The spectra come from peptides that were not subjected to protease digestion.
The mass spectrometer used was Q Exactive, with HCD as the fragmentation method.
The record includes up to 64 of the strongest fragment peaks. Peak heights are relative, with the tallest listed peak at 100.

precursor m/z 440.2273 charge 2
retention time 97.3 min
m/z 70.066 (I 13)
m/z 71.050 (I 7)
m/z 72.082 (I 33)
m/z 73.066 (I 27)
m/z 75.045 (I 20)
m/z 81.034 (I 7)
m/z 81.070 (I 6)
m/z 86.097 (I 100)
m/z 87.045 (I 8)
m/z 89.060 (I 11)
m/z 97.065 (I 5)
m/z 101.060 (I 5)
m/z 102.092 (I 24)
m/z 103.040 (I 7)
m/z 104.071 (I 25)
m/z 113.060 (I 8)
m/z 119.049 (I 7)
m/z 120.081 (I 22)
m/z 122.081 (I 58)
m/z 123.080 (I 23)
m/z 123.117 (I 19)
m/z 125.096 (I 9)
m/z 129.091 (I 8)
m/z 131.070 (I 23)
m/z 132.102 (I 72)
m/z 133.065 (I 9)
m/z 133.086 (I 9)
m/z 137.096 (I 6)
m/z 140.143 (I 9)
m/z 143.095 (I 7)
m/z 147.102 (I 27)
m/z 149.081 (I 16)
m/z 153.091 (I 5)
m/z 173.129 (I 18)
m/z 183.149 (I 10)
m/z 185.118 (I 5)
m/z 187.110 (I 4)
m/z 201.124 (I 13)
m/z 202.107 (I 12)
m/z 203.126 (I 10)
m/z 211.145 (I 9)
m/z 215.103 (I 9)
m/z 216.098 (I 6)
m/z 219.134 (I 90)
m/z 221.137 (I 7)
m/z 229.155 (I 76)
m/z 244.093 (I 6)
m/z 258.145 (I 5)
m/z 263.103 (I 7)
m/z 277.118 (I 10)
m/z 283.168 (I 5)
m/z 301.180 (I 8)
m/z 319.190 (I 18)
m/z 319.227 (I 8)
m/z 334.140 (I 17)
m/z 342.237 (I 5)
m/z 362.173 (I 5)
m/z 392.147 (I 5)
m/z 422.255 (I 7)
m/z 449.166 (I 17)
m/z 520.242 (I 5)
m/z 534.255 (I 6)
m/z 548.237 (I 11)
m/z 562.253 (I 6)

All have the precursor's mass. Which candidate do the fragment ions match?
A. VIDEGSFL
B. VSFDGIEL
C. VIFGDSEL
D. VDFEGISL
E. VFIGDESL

D, i.e. VDFEGISL. Matched b and y fragment ions: 1 for A, 2 for B, 1 for C, 5 for D and 2 for E.

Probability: 0.90
Assigned peaks: 132.102 is y(1) +L | 219.134 is y(2) +S | 215.103 is b(2) +VD | 362.173 is b(3) +F | 548.237 is b(5) +EG | 201.124 is y(2)-H2O | 187.110 is a(2) | 520.242 is a(5) | 258.145 is internal-GIS | 334.140 is internal-FEG | 392.147 is internal-DFE | 449.166 is internal-DFEG | 72.082 is immonium V | 86.097 is immonium L/I | 120.081 is immonium F